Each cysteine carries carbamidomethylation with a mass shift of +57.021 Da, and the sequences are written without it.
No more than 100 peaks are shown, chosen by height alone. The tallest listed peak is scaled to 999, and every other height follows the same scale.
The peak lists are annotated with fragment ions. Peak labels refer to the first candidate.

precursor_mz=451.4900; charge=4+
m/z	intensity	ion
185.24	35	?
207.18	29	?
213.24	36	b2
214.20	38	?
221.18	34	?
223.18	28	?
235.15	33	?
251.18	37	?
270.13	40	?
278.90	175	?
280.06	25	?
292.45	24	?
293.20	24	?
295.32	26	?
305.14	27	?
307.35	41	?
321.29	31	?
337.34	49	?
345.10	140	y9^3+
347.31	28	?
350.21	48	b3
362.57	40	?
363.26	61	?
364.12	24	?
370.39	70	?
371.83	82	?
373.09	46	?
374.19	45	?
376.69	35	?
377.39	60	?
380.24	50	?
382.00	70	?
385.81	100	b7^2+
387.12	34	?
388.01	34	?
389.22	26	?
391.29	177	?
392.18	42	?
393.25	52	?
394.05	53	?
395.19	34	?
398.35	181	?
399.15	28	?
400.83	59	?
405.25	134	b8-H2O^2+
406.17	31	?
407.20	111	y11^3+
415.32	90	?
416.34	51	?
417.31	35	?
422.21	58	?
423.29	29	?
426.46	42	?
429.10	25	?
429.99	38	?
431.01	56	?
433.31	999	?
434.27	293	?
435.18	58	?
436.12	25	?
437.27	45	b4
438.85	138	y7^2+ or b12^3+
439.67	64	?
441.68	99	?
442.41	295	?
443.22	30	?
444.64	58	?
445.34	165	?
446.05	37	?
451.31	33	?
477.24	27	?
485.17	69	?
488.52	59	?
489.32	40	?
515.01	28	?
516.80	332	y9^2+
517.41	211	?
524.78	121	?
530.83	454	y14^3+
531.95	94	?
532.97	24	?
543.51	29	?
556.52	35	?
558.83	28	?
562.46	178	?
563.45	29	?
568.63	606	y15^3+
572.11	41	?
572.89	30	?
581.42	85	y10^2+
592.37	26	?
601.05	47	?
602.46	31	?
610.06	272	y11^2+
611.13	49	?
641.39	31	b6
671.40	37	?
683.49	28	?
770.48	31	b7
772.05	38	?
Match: VLHSFGEGVHHLDNLK with an M+1 precursor, 90% or DGPGAAAAGAPTAGPRRPGR, 5%
More than one peptide fits the precursor and some of the fragments.
PTMs: none; Calculated monoisotopic mass: 1800.9271 Da; Intensity explained: 30%; Measured neutral mass: 1801.931 Da (M+1 peak); Stretches of unproven order: G8-K16

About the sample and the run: Sample species: Equus caballus. Digestion protease: trypsin. The spectra were recorded on Orbitrap Fusion. Fragment m/z values are accurate only to about 0.5.